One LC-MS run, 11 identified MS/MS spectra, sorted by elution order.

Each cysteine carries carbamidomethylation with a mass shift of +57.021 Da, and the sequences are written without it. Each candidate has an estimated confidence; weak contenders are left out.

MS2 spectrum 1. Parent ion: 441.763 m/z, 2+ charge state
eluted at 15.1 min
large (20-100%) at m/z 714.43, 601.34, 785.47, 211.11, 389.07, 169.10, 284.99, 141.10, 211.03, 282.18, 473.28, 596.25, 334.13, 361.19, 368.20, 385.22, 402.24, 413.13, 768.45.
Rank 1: PAIQALNR [99%]
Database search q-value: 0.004; Order taken from the database: L6-R8
Labelled peaks: a2 141.10, b2 169.10, b3 282.18, y3-NH3 385.22, y3 402.24, y4 473.28, y5 601.34, y6 714.43, y7 785.47

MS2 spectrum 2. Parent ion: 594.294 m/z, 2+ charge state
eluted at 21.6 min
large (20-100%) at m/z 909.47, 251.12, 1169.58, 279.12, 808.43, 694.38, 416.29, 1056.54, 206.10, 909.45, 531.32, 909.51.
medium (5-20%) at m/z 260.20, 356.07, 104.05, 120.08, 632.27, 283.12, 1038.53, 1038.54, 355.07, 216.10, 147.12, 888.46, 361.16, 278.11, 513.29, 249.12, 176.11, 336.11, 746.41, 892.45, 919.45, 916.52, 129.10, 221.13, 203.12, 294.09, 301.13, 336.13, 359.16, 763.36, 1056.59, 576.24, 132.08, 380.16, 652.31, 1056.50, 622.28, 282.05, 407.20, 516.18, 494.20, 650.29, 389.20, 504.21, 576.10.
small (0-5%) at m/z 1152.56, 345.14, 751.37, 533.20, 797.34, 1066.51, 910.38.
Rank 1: MFTNYDGVLK [99%]
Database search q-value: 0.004; Order taken from the database: G7-V8
Labelled peaks: M immonium 104.05, F immonium 120.08, y1 147.12, TN internal 216.10, FT-CO internal 221.13, FT internal 249.12, a2 251.12, y2 260.20, NY internal 278.11, b2 279.12, b3 380.16, y4 416.29, b4 494.20, y5-H2O 513.29, y5 531.32, y6 694.38, y7 808.43, y8-NH3 892.45, y8 909.47, b8-H2O 910.38, y9-H2O 1038.53, y9 1056.54

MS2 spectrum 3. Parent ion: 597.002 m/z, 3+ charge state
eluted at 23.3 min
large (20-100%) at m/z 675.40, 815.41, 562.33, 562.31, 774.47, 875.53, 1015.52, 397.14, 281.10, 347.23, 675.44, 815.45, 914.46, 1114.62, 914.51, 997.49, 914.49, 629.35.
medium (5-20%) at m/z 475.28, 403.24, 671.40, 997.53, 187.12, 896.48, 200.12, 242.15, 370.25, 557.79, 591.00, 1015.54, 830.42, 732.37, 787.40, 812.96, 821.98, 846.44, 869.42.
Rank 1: KLGAAMGADVTVLSQSLK [90%]
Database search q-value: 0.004; Order taken from the database: K1-G7, A8-D9, L13-S14, S16-K18
Labelled peaks: y3 347.23, y4 475.28, b12++ 557.79, prec-H2O+++ 591.00, b7 629.35, y6 675.40, y7 774.47, b9 815.41, y8 875.53, b10-H2O 896.48, b10 914.46, b11-H2O 997.53, b11 1015.52

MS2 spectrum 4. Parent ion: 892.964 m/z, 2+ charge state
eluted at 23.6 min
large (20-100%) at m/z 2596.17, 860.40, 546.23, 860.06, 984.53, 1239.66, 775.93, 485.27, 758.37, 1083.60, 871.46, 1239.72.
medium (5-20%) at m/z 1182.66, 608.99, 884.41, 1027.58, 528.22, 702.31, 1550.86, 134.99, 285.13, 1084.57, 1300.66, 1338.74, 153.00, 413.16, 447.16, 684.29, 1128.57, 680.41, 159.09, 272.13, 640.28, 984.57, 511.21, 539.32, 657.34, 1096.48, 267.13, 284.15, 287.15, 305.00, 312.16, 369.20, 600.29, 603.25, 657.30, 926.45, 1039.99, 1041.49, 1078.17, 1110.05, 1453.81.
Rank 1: M[+15.9949]SPDVGVVLLTGN[+0.9840]GPSPK [95%]
Order taken from the database: M1-S2, T11-G12, G14-K18
Labelled peaks: PDV internal 312.16, b4 447.16, y5 485.27, b5 546.23, y6 600.29, b6 603.25, b7-H2O 684.29, b7 702.31, y8 758.37, y16++ 775.93, y9 871.46, y10 984.53, y11 1083.60, y12 1182.66, b13 1300.66, y14 1338.74, y15 1453.81, y16 1550.86

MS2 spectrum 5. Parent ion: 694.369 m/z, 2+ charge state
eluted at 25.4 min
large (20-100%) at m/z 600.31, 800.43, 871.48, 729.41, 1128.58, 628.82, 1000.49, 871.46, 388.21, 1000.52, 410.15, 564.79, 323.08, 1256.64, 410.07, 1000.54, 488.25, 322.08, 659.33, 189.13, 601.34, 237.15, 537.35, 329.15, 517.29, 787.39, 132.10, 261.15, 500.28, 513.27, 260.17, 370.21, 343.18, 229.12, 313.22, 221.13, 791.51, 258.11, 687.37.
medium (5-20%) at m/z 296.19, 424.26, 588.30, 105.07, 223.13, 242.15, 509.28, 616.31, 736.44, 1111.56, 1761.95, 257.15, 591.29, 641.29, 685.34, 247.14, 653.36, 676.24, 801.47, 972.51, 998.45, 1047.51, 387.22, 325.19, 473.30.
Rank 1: IGVAM[+15.9949]LQAAEQAGL [99%]
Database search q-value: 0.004; Order taken from the database: I1-A4
Labelled peaks: y1 132.10, y2 189.13, AEQ internal 329.15, y4-H2O 370.21, y4 388.21, b5 488.25, y6 588.30, b6 601.34, y7 659.33, b7 729.41, y8 787.39, b8 800.43, b9 871.48, b10 1000.52, y10 1047.51, b11-NH3 1111.56, b11 1128.58, b13 1256.64

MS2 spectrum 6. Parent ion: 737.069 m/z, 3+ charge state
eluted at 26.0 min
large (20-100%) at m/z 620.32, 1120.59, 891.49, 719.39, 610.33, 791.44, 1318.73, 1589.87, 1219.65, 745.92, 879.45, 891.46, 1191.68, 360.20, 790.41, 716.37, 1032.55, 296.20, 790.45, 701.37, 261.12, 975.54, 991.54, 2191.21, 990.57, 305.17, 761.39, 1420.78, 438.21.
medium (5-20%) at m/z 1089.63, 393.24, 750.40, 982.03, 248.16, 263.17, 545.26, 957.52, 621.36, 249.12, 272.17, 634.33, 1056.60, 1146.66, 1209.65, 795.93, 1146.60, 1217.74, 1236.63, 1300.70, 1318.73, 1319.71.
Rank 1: YPVVPGHEIAGVVTAVGSEVTK [90%]
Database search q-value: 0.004; Order taken from the database: Y1-P2, V4-H7, I9-A10, G17-V20, T21-K22
Labelled peaks: y2 248.16, b2 261.12, PVV internal 296.20, b3 360.20, b12++ 610.33, y6 620.32, y7-H2O 701.37, y7 719.39, b15++ 745.92, b7 750.40, y16-NH3++ 790.41, y8 790.45, b8 879.45, y9 891.49, y10 990.57, y11 1089.63, b11 1120.59, y12 1146.66, b12 1219.65, b13-H2O 1300.70, b13 1318.73, b16 1589.87

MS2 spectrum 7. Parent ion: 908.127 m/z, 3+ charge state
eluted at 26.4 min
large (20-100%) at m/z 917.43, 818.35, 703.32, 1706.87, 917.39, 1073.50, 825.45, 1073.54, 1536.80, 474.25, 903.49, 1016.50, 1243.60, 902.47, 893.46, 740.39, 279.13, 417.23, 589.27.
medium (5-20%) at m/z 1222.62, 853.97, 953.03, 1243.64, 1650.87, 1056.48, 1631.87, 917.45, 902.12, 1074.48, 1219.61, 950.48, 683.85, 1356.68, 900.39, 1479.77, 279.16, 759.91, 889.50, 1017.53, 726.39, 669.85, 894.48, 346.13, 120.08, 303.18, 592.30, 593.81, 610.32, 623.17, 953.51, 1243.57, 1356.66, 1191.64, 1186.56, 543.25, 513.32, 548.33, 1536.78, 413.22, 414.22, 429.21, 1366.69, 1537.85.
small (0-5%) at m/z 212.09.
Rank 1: SGGGSPTVHIGPTAFLGLGVVDNN[+0.9840]GNGAR [98%]
Order taken from the database: S1-I10, P12-A14, G27-R29
Labelled peaks: F immonium 120.08, y3 303.18, y4 417.23, y5 474.25, PTVHI internal 548.33, y6 589.27, y12++ 593.81, b14++ 610.32, y14-H2O++ 669.85, b15++ 683.85, y7 703.32, b16++ 740.39, y8 818.35, b18++ 825.45, b19++ 853.97, b10 893.46, b20-H2O++ 894.48, y9-NH3 900.39, prec-H2O+++ 902.12, prec-NH3+++ 902.47, b20++ 903.49, y9 917.39, b11 950.48, b21++ 953.03, y10 1016.50, y11-NH3 1056.48, y11 1073.50, b14 1219.61, y13 1243.60, y14 1356.68, b15 1366.69, b16 1479.77, b17 1536.78, b18-H2O 1631.87, b19 1706.87

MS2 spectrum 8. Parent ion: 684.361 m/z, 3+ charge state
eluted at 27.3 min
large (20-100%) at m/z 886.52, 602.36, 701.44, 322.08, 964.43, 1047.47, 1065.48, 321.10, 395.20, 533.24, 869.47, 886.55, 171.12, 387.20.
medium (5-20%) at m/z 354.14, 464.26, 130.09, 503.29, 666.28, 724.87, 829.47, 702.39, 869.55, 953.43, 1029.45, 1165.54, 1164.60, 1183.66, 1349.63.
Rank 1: LGSELTM[+15.9949]TDTVGQVVLGWK selected as M+1 [90%]
Order taken from the database: L1-G2, S3-D9, G12-Q13, L16-K19
Labelled peaks: y1-NH3 130.09, b2 171.12, y4 503.29, y5 602.36, y6 701.44, y8 886.52, b9 964.43, b10-H2O 1047.47, b10 1065.48, y11-H2O 1183.66, b13 1349.63

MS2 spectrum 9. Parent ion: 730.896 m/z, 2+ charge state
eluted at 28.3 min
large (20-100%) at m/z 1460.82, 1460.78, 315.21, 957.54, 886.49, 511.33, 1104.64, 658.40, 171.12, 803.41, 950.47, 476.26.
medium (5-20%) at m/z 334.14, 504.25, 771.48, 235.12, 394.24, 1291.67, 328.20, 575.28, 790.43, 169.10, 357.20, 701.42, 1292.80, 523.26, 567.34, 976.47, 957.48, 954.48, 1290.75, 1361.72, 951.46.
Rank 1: VAADFADLFPVPAK [99%]
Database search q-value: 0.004; Order taken from the database: A2-D4, P10-V11, P12-K14
Labelled peaks: PA internal 169.10, y3 315.21, ADF internal 334.14, a5 476.26, b5 504.25, y5 511.33, b6 575.28, y6 658.40, y7 771.48, b8 803.41, y8 886.49, b9 950.47, y9 957.54, y10 1104.64, y13 1361.72

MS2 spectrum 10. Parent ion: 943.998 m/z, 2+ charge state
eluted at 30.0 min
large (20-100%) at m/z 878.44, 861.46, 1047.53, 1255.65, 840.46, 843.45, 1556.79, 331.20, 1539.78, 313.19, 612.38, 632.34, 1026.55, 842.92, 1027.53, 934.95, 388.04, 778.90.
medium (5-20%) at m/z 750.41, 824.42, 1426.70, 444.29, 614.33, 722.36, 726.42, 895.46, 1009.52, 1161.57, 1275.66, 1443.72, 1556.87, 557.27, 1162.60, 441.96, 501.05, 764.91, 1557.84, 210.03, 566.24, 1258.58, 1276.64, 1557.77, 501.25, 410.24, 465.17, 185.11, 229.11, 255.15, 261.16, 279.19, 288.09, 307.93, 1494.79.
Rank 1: IFNGSITQWNNPAIQAL [99%]
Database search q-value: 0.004; Order taken from the database: I1-F2, N3-I6, T7-Q8, P12-A13, Q15-L17
Labelled peaks: b2 261.16, y3-H2O 313.19, y3 331.20, y4 444.29, b5-H2O 501.25, y6 612.38, b6-H2O 614.33, b6 632.34, y7 726.42, y8 840.46, b8-H2O 843.45, b8 861.46, y9-NH3 1009.52, y9 1026.55, b9 1047.53, b10 1161.57, y11 1255.65, b11-NH3 1258.58, b13-NH3 1426.70, b13 1443.72, y14-H2O 1494.79, b14-NH3 1539.78, b14 1556.79

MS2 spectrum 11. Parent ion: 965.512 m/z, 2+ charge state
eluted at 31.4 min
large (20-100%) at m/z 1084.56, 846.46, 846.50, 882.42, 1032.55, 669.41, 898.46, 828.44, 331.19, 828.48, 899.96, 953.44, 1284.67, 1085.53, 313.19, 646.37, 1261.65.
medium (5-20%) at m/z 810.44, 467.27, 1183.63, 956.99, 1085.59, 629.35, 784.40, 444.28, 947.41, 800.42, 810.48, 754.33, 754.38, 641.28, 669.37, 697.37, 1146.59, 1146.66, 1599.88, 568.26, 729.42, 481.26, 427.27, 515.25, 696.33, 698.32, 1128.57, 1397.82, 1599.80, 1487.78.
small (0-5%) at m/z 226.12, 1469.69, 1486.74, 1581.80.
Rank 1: IFNGTITVWNDPQIQAL [90%]
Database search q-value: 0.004; Order taken from the database: I1-I6, D11-Q13, Q15-L17
Labelled peaks: PQ internal 226.12, y3 331.19, y4 444.28, b5-H2O 515.25, b6 646.37, b8 846.46, y8 898.46, prec-NH3++ 956.99, b9 1032.55, y9 1084.56, b10-H2O 1128.57, b10 1146.59, y10 1183.63, y11 1284.67, b13-NH3 1469.69, b13 1486.74, b14-H2O 1581.80, b14 1599.80

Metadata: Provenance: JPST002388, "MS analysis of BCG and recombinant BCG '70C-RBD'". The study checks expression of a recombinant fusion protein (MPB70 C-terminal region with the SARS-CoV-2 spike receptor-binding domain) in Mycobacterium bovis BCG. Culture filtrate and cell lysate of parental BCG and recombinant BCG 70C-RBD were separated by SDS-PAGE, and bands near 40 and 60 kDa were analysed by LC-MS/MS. Conditions of this sample: organism: Mycobacterium bovis BCG; medium: Sauton medium; extract: SDS-PAGE gel band, in-gel trypsin digest. Digested with trypsin. The instrument in this experiment was TripleTOF 5600.